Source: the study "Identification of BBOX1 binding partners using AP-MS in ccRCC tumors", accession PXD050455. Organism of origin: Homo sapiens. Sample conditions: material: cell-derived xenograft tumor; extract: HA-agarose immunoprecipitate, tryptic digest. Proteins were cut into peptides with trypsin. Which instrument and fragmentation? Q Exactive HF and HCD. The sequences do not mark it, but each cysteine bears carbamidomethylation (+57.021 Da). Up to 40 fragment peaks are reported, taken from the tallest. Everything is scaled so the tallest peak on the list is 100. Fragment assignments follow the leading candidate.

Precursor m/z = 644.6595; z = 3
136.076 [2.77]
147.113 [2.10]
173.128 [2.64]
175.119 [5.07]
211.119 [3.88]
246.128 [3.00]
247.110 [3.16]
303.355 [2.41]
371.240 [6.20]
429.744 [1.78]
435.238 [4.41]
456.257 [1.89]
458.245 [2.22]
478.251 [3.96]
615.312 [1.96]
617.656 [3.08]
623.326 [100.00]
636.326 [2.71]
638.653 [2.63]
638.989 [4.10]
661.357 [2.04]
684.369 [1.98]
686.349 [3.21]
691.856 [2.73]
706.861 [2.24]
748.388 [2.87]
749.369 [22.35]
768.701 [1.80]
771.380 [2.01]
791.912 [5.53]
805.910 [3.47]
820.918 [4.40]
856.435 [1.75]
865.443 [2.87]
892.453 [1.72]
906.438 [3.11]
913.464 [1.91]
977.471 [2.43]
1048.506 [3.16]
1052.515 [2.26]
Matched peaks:
175.119	y1 +R
435.238	y3 +IM[+15.9949]
977.471	y8
456.257	b4
684.369	b6 +VE
478.251	b8++ +RD
691.856	b12++
749.369	b13++ +D
805.910	b14++ +I
371.240	y3-CH4SO
615.312	y5-CH4SO
686.349	y6-CH4SO
211.119	b2-NH3
1052.515	b9-NH3
623.326	parent-CH4SO+++
638.653	parent-H2O+++
638.989	parent-H2O+++ M+1
Peptide: ARVEVERDNLAEDIM[+15.9949]R - good, 90%
Modifications: oxidation on M15
Molecular formula: C78H134N26O29S
Monoisotopic mass: 1930.9531 Da
Share of listed intensity explained: 74%
Organism: Homo sapiens